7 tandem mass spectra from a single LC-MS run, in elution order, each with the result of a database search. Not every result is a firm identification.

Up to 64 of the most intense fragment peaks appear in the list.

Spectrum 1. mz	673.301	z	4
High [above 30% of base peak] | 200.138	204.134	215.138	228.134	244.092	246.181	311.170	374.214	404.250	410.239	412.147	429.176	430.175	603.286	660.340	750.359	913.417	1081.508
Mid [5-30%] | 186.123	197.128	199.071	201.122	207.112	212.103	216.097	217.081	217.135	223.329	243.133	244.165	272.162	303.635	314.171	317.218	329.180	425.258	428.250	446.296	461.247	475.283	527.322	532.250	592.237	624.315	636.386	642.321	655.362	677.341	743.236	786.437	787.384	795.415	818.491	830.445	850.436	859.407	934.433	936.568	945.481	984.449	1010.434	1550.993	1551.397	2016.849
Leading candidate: ELVHYYEQTSDMM(+15.99)TDAVNENRK at M+1
How sure: tentative
Other contenders: ELVHYYEQTSDM(+15.99)MTDAVNENRK at M+1 (tentative)
These differ only in where the modification sits.
From protein: Pericentriolar material 1 protein (PCM1, Q15154); Neutral mass: 2689.175 Da (M+1 peak)
Ions assigned (top candidate):
660.340 → y5
830.445 → y7
243.133 → b2
642.321 → b5
934.433 → b7
461.247 → b4-H2O
624.315 → b5-H2O
215.138 → a2

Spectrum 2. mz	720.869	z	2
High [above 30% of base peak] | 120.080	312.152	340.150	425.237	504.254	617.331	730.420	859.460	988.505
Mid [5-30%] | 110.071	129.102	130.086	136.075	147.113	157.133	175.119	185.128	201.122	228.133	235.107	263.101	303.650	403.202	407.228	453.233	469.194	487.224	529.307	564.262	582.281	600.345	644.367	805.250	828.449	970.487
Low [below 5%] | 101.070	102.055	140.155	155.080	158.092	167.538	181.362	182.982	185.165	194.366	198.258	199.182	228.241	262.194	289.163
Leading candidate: LD(-18.01)ELEELLTNNR
How sure: fair
Other contenders: LDE(-18.01)LEELLTNNR (speculative)
These differ only in where the modification sits.
From protein: NADH dehydrogenase [ubiquinone] iron-sulfur protein 2, mitochondrial (NDUFS2, O75306); Neutral mass: 1439.723 Da
Ions assigned (top candidate):
175.119 → y1
289.163 → y2
403.202 → y3
504.254 → y4
617.331 → y5
730.420 → y6
859.460 → y7
988.505 → y8
340.150 → b3
453.233 → b4
582.281 → b5
158.092 → y1-NH3
487.224 → y4-NH3
970.487 → y8-H2O
564.262 → b5-H2O
312.152 → a3
425.237 → a4
469.194 → D(-18.01)ELE internal
102.055 → Imm-E

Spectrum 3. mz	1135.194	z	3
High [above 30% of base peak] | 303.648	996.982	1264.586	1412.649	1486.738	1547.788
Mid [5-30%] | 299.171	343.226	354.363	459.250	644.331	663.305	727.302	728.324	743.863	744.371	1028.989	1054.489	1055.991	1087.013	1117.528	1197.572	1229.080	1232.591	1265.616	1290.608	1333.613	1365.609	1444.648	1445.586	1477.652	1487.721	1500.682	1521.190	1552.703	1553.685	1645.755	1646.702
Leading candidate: LANSEGTSDAWVDQFTRPVNTSALDM(+15.99)EFER at M+1
How sure: tentative
Other contenders: nothing close
Neutral mass: 3402.560 Da (M+1 peak)
Ions assigned:
727.302 → y5
1028.989 → y17++
1229.080 → y20++
1264.586 → y21++
1365.609 → y23++
1444.648 → y25++
1552.703 → y27++
299.171 → b3
663.305 → y5-CH4SO
996.982 → y17-CH4SO++
1232.591 → y21-CH4SO++
1333.613 → y23-CH4SO++
1412.649 → y25-CH4SO++
1500.682 → y26-NH3++

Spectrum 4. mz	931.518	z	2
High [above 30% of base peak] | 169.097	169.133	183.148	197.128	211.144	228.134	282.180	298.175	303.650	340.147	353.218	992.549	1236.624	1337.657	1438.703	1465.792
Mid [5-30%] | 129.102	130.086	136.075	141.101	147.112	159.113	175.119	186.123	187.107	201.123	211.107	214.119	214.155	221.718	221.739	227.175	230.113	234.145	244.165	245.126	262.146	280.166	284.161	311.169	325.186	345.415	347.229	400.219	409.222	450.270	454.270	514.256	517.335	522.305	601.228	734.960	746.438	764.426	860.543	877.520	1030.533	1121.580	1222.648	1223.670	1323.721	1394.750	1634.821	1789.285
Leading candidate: SVPLAATSM(+31.99)LITQGLISK
How sure: good
Other contenders: nothing close
Cleavages seen: 10 of 17; From protein: OCIA domain-containing protein 1 (OCIAD1, Q9NX40); Neutral mass: 1861.021 Da
Ions assigned:
147.112 → y1
234.145 → y2
347.229 → y3
517.335 → y5
746.438 → y7
1323.721 → y12
1394.750 → y13
1465.792 → y14
187.107 → b2
284.161 → b3
129.102 → y1-H2O
130.086 → y1-NH3
169.097 → b2-H2O
450.270 → b5-H2O
159.113 → a2
282.180 → PLA internal
353.218 → PLAA internal
400.219 → ITQG internal

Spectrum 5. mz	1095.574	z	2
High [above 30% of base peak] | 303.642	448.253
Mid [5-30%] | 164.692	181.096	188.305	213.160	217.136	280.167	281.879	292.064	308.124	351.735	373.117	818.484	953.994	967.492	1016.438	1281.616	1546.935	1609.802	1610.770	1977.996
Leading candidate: IVAPTVSQINAEFVTQ(+0.98)LAC(+57.02)K
How sure: fair
Other contenders: nothing close
Neutral mass: 2189.133 Da
Ions assigned:
967.492 → y8
1281.616 → y11
1609.802 → y14
1977.996 → y18
213.160 → b2

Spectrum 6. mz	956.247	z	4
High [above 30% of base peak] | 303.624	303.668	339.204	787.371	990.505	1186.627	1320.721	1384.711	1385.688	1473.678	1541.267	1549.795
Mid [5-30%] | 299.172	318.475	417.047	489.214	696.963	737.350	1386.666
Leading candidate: not identified
Neutral mass: 3820.959 Da

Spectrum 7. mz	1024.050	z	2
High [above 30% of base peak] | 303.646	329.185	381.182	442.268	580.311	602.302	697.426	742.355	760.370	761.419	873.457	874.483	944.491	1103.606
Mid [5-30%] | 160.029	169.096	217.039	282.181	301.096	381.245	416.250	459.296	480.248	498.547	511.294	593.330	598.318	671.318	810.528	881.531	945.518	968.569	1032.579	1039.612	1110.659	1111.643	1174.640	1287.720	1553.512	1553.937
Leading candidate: FHVFARSPALQVLREM(+15.99)K at M+2
How sure: tentative
Other contenders: nothing close
Neutral mass: 2046.085 Da (M+2 peak)
Ions assigned:
1032.579 → y8
1103.606 → y9
1287.720 → y11
602.302 → b5

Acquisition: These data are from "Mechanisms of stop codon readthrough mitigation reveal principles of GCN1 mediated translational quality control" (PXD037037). The study covers Caenorhabditis elegans and Homo sapiens. Peptides were generated by digestion with trypsin. Instrument = Q Exactive HF; fragmentation = HCD.